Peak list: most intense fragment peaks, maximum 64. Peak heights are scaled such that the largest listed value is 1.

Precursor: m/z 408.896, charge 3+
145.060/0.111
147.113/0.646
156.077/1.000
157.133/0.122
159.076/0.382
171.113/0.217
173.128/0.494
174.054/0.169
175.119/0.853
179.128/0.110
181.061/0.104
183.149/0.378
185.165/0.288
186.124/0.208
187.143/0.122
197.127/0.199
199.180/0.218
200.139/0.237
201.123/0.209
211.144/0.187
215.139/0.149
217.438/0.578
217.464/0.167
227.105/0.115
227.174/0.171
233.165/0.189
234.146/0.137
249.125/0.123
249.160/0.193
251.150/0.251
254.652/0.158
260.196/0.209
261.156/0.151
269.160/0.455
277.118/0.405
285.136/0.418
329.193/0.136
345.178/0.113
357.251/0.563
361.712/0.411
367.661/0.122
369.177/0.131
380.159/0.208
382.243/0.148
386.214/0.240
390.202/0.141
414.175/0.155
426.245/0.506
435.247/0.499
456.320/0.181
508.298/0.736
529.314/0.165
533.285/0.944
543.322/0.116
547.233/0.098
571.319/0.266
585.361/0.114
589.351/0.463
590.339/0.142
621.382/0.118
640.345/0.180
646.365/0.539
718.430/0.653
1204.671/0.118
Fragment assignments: 147.113 is y1 | 179.128 is y3++ | 260.196 is y2 | 357.251 is y3 | 361.712 is y6++ | 426.245 is y7-H2O++ | 435.247 is y7++ | 456.320 is y4 | 585.361 is y5
Top hit: NQIFHEVPLK 99%
Modifications: none
Chemical formula: C57H89N15O15
Calculated mass: 1223.6663 Da
Matched intensity: 18%
From protein: Little elongation complex subunit 2 (ICE2, Q659A1)
Taxon: Homo sapiens

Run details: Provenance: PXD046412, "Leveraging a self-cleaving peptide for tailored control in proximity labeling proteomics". The sample is from Homo sapiens. Recorded for this sample: material: cells; extract: streptavidin pull-down of biotinylated proteins. Protease used: trypsin. Run on Q Exactive HF. Note that fragments of known charge are reported as if singly charged.